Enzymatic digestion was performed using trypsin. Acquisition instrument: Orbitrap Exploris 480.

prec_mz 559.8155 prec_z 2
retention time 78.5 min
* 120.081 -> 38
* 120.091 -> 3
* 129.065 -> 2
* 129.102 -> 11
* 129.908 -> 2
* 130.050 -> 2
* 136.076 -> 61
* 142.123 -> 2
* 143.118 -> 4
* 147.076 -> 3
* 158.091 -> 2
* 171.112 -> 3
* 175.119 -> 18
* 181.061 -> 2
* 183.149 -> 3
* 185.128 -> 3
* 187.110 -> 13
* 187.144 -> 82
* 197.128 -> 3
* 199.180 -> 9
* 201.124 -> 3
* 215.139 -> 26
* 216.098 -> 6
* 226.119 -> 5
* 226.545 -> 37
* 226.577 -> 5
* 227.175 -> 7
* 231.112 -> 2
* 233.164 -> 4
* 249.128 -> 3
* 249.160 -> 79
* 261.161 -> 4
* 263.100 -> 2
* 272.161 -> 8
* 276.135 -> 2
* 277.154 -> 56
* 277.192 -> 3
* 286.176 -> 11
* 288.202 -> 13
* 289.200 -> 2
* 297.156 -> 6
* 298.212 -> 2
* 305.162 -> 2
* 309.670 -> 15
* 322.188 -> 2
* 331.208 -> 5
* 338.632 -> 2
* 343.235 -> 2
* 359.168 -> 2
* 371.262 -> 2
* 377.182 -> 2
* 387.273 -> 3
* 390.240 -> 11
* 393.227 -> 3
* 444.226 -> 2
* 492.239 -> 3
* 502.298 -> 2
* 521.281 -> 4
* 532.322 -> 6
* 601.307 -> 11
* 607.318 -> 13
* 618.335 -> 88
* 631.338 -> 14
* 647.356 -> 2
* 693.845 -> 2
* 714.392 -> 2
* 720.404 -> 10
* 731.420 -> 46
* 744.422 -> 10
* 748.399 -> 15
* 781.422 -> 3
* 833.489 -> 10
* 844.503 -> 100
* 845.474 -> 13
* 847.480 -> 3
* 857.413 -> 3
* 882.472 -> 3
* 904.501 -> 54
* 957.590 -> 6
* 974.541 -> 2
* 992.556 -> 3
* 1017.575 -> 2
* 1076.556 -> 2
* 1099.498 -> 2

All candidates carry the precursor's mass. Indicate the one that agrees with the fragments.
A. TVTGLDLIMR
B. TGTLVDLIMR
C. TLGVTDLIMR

TLGVTDLIMR, choice C. Count of matched b and y ions: 5 for A, 4 for B and 9 for C.

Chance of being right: 98%
Assignments: 175.119 is y1 | 532.322 is y4 | 647.356 is y5 | 748.399 is y6 | 847.480 is y7 | 904.501 is y8 | 1017.575 is y9 | 215.139 is b2 | 272.161 is b3 | 158.091 is y1-NH3 | 197.128 is b2-H2O | 187.144 is a2